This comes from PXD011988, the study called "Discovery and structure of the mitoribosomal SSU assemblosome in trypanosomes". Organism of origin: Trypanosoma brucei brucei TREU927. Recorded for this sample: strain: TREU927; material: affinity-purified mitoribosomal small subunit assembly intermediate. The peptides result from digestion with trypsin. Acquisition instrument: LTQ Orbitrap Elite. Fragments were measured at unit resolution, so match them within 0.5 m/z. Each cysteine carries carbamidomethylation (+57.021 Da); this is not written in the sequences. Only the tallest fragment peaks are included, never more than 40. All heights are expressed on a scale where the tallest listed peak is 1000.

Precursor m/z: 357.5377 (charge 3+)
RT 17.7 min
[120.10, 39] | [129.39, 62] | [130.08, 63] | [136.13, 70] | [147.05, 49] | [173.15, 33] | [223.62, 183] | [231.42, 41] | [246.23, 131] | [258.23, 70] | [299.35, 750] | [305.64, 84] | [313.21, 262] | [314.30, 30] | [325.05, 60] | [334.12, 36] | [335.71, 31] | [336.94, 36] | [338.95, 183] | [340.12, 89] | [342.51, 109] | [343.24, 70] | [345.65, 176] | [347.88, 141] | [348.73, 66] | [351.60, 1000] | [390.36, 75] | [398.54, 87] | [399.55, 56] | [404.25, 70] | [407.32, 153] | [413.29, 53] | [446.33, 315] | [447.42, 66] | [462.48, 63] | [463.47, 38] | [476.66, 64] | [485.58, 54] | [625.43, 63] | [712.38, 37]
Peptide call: TRFGYSLVK
Conf.: very strong
Could also be: n/a
Modified residues: none | Calculated mass: 1069.5920 Da | Error: -0.7 ppm | Bond coverage: 6 of 8 | Source protein: Uncharacterized protein (Tb10.406.0510, Q389T7) | Location: 157-165
Ions assigned:
246.23,y2
446.33,y4
223.62,y4(2+)
305.64,y5(2+)
407.32,y7(2+)
485.58,y8(2+)
258.23,b2
625.43,b5
313.21,b5(2+)
712.38,b6
413.29,b7(2+)
347.88,b6-H2O(2+)
351.60,precursor-H2O(3+)
120.10,Imm-F
136.13,Imm-Y
447.42,y4 M+1